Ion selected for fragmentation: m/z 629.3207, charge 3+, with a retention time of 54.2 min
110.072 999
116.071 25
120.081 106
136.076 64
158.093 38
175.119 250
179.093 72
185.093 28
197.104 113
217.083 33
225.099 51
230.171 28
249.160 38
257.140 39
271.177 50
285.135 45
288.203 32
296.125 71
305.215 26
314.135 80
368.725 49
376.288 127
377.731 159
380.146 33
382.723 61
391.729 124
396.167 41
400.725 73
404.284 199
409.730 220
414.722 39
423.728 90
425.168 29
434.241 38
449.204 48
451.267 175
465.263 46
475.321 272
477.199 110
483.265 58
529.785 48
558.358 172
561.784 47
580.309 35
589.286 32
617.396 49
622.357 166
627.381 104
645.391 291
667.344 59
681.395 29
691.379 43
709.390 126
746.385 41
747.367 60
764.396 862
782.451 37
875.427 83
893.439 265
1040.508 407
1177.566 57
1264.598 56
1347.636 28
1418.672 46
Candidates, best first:
* [TMTpro]-VAM[Oxidation]SHFEPSEYIR, 99%
Elemental formula: C78[13C]7H129N19[15N]2O25S
Precursor error: +2.0 ppm
Backbone bonds with an ion: 12 of 12
Protein match: Aconitate hydratase, mitochondrial (Aco2, Q99KI0)
Protein's organism: Mus musculus
Measured neutral mass: 1884.940 Da
Stretches of unproven order: none
Assignments: immonium H 110.072 | y(6) 764.396 | y(8) 1040.508 | b(4)-CH4SO 645.391 | b(2) 475.321 | y(7) 893.439 | y(1) 175.119 | b(1) 404.284 | y(3) 451.267 | b(3)-CH4SO 558.358 | b(3) 622.357 | a(1) 376.288 | b(4) 709.390 | int(SH-CO) 197.104 | int(PSEY) 477.199 | immonium F 120.081 | b(5)++ 423.728 | y(7)-H2O 875.427 | int(EPS) 314.135 | int(EPS-H2O) 296.125 | immonium Y 136.076 | y(6)-NH3 747.367 | y(5) 667.344 | y(9) 1177.566 | y(10) 1264.598 | int(SH) 225.099 | y(2)-NH3 271.177 | b(7)++ 561.784 | y(12)-CH4SO 1418.672 | int(HF) 285.135 | b(4)-H2O 691.379 | y(6)-H2O 746.385 | b(5)-H2O++ 414.722 | int(HF-CO) 257.140 | y(1)-NH3 158.093 | y(3)-NH3 434.241 | b(5)-CH4SO 782.451 | y(4) 580.309 | int(SEY) 380.146 | int(SE) 217.083 | y(9)++ 589.286 | y(2) 288.203 | a(4) 681.395 | int(PS) 185.093 | y(11)-CH4SO 1347.636 | tag ion 305.215

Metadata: Biological source: Mus musculus. Sample details: material: heart tissue; fraction: 40. The proteins underwent trypsin digestion. Fragment spectra were generated by HCD and measured on Q Exactive HF.